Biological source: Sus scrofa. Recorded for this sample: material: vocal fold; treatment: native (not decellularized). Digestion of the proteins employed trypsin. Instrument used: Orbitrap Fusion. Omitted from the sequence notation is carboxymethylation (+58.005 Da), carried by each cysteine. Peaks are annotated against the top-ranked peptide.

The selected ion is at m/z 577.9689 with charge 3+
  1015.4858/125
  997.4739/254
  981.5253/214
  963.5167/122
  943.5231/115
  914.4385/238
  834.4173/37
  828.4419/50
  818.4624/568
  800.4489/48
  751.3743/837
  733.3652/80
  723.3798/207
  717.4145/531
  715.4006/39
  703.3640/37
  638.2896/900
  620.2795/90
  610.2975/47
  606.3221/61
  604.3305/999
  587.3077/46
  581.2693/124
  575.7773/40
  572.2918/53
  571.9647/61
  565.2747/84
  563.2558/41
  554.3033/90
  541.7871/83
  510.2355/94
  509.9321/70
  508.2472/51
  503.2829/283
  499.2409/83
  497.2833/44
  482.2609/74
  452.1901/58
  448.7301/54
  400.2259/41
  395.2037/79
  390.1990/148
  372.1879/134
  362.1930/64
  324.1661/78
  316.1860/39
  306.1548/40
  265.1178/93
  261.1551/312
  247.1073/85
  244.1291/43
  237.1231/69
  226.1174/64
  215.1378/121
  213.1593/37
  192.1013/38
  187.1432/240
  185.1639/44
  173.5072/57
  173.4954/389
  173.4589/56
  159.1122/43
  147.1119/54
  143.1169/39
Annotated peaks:
147.1119	y1
261.1551	y2
390.1990	y3
503.2829	y4
604.3305	y5
717.4145	y6
818.4624	y7
981.5253	y8
324.1661	b3
395.2037	b4
510.2355	b5
581.2693	b6
638.2896	b7
751.3743	b8
914.4385	b9
1015.4858	b10
508.2472	b10^2+
244.1291	y2-NH3
372.1879	y3-H2O
587.3077	y5-NH3
800.4489	y7-H2O
963.5167	y8-H2O
482.2609	y8-H2O^2+
306.1548	b3-H2O
563.2558	b6-H2O
620.2795	b7-H2O
733.3652	b8-H2O
997.4739	b10-H2O
499.2409	b10-H2O^2+
159.1122	a2
610.2975	a7
723.3798	a8
571.9647	parent-H2O^3+
572.2918	parent-NH3^3+
187.1432	internal-TI-CO
215.1378	internal-TI
237.1231	internal-YT-CO
247.1073	internal-YT-H2O
265.1178	internal-YT
316.1860	internal-TIT
Proposed peptide: SVHADAGIYTITLENK
Probability correct: 0.99
Modified residues: none
Molecular formula: C76H122N20O26
Calculated mass: 1730.8839 Da
Precursor error: +0.6 ppm
Bond coverage: 13 of 15
Neutral mass: 1730.885 Da